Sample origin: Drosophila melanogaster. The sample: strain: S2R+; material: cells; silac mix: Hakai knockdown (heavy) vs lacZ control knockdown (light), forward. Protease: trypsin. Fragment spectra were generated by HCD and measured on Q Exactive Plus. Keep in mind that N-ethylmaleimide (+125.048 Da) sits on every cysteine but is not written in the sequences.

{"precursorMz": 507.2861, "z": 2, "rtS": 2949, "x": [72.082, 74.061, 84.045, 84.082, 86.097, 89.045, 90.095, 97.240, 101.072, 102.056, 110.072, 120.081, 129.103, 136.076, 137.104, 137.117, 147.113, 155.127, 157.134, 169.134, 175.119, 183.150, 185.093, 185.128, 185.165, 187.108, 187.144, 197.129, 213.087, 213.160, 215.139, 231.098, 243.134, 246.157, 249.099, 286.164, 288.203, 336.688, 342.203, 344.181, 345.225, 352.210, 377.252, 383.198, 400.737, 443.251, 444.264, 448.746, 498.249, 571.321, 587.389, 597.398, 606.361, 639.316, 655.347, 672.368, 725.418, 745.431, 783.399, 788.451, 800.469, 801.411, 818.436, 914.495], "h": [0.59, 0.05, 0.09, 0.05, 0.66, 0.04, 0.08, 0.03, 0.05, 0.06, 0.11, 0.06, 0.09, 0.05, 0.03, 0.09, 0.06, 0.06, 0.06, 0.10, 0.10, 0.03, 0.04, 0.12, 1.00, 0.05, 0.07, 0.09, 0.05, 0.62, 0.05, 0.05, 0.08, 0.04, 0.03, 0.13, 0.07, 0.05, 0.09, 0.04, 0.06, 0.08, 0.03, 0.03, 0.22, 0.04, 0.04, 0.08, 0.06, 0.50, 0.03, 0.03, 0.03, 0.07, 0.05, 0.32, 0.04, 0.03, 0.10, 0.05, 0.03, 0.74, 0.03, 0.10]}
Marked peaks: 175.119 = y1 +R, 246.157 = y2 +A, 345.225 = y3 +V, 571.321 = y5 +PE, 286.164 = y5++, 672.368 = y6 +T, 336.688 = y6++, 801.411 = y7 +Q[Deamidated], 914.495 = y8 +L, 213.160 = b2 +VL, 342.203 = b3 +Q[Deamidated], 443.251 = b4 +T, 655.347 = y6-NH3, 783.399 = y7-H2O, 448.746 = y8-H2O++, 185.165 = a2, 213.087 = Q[Deamidated]T-H2O internal, 215.139 = LQ[Deamidated]-CO internal, 231.098 = Q[Deamidated]T internal, 243.134 = LQ[Deamidated] internal, 344.181 = LQ[Deamidated]T internal, 72.082 = immonium V, 74.061 = immonium T, 84.045 = immonium E-H2O, 86.097 = immonium L/I, 102.056 = immonium E
Leading candidate: VLQ[Deamidated]TPEVAR
P(correct): 99%
Could also be: none in contention
Calculated mass: 1012.5553 Da; Matched intensity: 72%; Cleavages seen: 7 of 8; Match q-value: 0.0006; Source protein: AT21416p (Past1, Q8T8W3); Position in protein: 246-254; Protein's organism: Drosophila melanogaster; Order taken from the database: P5-E6